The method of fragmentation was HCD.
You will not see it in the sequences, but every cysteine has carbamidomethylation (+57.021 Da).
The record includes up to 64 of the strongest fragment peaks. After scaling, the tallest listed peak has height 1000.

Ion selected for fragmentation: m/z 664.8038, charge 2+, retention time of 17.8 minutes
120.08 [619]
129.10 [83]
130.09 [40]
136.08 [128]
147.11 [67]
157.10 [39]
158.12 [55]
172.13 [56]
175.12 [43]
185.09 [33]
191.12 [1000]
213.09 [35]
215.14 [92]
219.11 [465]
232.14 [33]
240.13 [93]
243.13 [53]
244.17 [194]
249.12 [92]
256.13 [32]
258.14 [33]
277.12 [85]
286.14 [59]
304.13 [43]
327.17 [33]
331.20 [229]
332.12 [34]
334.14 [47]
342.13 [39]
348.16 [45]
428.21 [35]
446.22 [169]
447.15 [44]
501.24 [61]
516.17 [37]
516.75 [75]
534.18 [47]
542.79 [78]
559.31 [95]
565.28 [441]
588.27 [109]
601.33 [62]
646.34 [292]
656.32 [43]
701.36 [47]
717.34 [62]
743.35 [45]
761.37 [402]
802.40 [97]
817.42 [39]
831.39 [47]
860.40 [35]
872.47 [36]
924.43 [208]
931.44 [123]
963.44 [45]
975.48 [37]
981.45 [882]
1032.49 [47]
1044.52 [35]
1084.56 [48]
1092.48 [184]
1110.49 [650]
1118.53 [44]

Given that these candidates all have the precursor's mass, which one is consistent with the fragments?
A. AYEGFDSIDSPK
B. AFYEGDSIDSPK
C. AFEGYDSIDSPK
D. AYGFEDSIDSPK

AFEGYDSIDSPK, listed as C.

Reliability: very high
Assigned peaks:
191.12 a_2+
981.45 y_9+
1110.49 y_10+
120.08 imm F
219.11 b_2+
761.37 y_7+
646.34 y_6+
331.20 y_3+
924.43 y_8+
244.17 y_2+
1092.48 y_10-H2O+
446.22 y_4+
136.08 imm Y
559.31 y_5+
249.12 int. FE-CO
277.12 int. FE
129.10 y_1-H2O+
147.11 y_1+
334.14 int. FEG
963.44 y_9-H2O+
348.16 b_3+
743.35 y_7-H2O+
130.09 y_1-NH3+
157.10 int. SP-CO
428.21 y_4-H2O+
185.09 int. SP